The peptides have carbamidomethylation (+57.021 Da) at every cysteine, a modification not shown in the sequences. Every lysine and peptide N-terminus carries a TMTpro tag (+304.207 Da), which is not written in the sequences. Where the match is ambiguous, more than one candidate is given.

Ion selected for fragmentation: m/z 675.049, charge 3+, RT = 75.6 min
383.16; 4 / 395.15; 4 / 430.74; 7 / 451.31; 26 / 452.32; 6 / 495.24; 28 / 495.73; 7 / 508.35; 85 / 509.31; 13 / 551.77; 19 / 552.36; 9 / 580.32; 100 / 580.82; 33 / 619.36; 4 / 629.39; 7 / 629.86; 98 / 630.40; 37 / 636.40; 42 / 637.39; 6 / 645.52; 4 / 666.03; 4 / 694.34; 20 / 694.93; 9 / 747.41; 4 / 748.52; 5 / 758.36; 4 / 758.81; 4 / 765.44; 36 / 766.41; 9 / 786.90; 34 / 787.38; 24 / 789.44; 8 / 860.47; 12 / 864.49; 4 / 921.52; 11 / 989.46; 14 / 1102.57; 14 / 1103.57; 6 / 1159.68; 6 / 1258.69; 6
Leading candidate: ADNLAAELGVEQGK (confidence 99%)
Mods: only the fixed ones | Formula: C75[13C]14H149N19[15N]4O29 | Bonds covered: 9 of 13 | Source protein: Threonine synthase (KY5_3672c, A0A291QA70) | Protein positions: 101-114
Ions assigned:
- y(4)^2, 383.16
- b(6)^2, 430.74
- y(1), 451.31
- y(1) isotope, 452.32
- b(7)^2, 495.24
- y(2), 508.35
- y(2) isotope, 509.31
- b(8)^2, 551.77
- b(9)^2, 580.32
- y(3)-17, 619.36
- b(10)^2, 629.86
- y(3), 636.40
- y(3) isotope, 637.39
- b(11)^2, 694.34
- y(4)-18, 747.41
- y(4), 765.44
- y(4) isotope, 766.41
- b(13)^2, 786.90
- b(5), 789.44
- b(6), 860.47
- y(5), 864.49
- y(6), 921.52
- b(7), 989.46
- b(8), 1102.57
- b(8) isotope, 1103.57
- b(9), 1159.68
- b(10), 1258.69

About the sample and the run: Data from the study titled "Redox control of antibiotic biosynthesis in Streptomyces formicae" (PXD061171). Organism(s): Streptomyces formicae. Sample conditions: material: whole-cell biomass; medium: SFM agar; time: 5 days growth. Digestion: trypsin. Tandem mass spectra were obtained on Orbitrap Eclipse by means of CID fragmentation. Low-resolution MS/MS; allow 0.5 m/z on fragment masses.